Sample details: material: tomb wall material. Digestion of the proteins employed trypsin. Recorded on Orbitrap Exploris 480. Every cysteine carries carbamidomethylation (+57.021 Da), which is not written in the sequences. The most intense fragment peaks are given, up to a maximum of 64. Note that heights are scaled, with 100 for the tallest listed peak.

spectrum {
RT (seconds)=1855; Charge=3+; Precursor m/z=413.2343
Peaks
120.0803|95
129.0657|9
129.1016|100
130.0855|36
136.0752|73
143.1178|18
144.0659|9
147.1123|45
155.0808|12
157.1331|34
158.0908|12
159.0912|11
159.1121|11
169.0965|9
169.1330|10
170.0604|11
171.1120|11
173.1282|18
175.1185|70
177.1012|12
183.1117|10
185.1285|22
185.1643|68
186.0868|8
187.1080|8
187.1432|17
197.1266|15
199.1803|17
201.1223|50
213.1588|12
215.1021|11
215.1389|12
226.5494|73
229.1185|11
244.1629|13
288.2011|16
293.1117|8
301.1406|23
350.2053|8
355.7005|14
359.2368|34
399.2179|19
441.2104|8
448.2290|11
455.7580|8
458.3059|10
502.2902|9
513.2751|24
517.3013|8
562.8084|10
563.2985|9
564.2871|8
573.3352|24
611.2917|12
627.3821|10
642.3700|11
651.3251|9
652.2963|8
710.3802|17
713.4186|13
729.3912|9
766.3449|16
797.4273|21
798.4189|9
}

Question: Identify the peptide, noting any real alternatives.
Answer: LVDLSHAQNIK (high, 99%)

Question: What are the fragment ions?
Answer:
129.1016 y1-18
130.0855 y1-17
147.1123 y1
185.1643 a2
213.1588 b2
355.7005 y6^2
399.2179 y7^2
455.7580 y8^2
502.2902 y4
513.2751 y9^2
562.8084 y10^2
573.3352 y5
797.4273 y7

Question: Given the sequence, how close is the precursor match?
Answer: Calc. m/z 413.2348, error -1.3 ppm.

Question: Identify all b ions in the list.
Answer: b2.

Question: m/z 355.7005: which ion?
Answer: What appears at m/z 355.7005 is y6^2, namely the last 6 residues (HAQNIK), charge 2+.

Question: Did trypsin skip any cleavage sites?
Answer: None.